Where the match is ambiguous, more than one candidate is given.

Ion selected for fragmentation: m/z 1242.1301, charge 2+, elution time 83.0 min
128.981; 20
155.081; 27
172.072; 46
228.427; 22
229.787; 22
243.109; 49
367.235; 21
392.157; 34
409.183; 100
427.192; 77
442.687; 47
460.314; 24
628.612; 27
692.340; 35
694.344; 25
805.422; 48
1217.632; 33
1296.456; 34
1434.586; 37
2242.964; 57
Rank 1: NGATTIVC[Carbamidomethyl]PGFLFQTAINAMQTK
Match probability: 60%
Neutral mass: 2482.246 Da
Assignments: {"172.07": "b2", "243.11": "b3", "427.19": "b5-H2O", "692.34": "y6", "805.42": "y7"}

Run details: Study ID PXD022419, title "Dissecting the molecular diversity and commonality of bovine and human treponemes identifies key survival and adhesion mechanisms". Conditions of this sample: material: cell pellet. Proteins were proteolysed with trypsin. Source instrument: Q Exactive.